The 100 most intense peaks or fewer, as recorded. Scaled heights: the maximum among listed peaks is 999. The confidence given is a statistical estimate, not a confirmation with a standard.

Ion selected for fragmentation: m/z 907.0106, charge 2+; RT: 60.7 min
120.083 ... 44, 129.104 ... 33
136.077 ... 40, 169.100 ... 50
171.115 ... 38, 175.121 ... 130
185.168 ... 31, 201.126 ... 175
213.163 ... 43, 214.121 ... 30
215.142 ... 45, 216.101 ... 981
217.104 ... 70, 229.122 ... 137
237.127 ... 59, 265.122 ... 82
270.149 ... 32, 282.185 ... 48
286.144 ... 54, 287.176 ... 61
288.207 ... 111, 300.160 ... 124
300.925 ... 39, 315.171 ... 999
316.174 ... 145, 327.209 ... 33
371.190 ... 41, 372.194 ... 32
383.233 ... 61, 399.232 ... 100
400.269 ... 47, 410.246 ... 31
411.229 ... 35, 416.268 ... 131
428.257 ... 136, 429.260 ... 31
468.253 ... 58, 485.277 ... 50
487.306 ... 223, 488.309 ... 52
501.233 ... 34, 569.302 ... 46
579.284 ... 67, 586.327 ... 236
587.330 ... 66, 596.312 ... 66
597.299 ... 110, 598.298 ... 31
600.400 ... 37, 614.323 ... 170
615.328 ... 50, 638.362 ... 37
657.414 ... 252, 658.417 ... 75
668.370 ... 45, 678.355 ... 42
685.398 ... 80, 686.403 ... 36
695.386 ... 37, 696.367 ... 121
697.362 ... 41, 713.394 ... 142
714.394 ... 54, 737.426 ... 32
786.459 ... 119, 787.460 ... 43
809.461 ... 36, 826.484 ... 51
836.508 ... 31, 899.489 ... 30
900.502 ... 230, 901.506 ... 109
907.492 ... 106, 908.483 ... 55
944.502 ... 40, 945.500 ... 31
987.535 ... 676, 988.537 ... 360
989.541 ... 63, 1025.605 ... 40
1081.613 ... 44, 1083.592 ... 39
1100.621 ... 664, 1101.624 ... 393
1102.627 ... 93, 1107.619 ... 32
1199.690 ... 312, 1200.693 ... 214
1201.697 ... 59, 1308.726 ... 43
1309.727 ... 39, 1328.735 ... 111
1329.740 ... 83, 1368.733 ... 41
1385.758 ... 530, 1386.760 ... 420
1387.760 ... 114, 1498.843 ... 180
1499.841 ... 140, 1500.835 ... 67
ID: TNVLGEVLSNEGLAQLR
P(correct): 0.99
Also possible: none
Modified residues: none
Formula: C77H133N23O27
Calculated monoisotopic mass: 1811.9741 Da
Mass error: +17.9 ppm
Intensity explained: 87%
Observed mass: 1812.007 Da
Termini: one end was not made by the enzyme
Order taken from the database: T1-N2, G12-L13
Interpreted peaks:
- y1, 175.121
- y2, 288.207
- y3, 416.268
- y4, 487.306
- y6, 657.414
- y7, 786.459
- y8, 900.502
- y9, 987.535
- y10, 1100.621
- y11, 1199.690
- y12, 1328.735
- y13, 1385.758
- y14, 1498.843
- b2, 216.101
- b3, 315.171
- b4, 428.257
- b5, 485.277
- b6, 614.323
- b7, 713.394
- b8, 826.484
- y10-17, 1083.592
- y13-17, 1368.733
- b4-18, 410.246
- b4-17, 411.229
- b5-17, 468.253
- b6-18, 596.312
- b6-17, 597.299
- b7-18, 695.386
- b7-17, 696.367
- a3, 287.176
- a6, 586.327
- a7, 685.398
- LG internal, 171.115
- VL-28 internal, 185.168
- LS internal, 201.126
- VL internal, 213.163
- NV internal, 214.121
- EV internal, 229.122
- GEV internal, 286.144
- LGE internal, 300.160
- NVL internal, 327.209
- VLGE internal, 399.232
- b2 iso1, 217.104
- b3 iso1, 316.174
- b4 iso1, 429.260
- y4 iso1, 488.309
- a6 iso1, 587.330
- b6-17 iso1, 598.298
- b6 iso1, 615.328
- y6 iso1, 658.417
- a7 iso1, 686.403
- b7 iso1, 714.394
- y7 iso1, 787.460
- y8 iso1, 901.506
- y9 iso1, 988.537
- y9 iso2, 989.541
- y10 iso1, 1101.624
- y10 iso2, 1102.627
- y11 iso1, 1200.693
- y11 iso2, 1201.697
- y12 iso1, 1329.740
- y13 iso1, 1386.760
- y13 iso2, 1387.760
- y14 iso1, 1499.841
- y14 iso2, 1500.835

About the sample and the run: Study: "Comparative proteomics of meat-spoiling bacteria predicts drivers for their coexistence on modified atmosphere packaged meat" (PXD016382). Experimental condition: material: bacterial cells; medium: meat simulation medium; time: exponential growth phase. The sample was digested using trypsin. Measured on Q Exactive HF-X (HCD).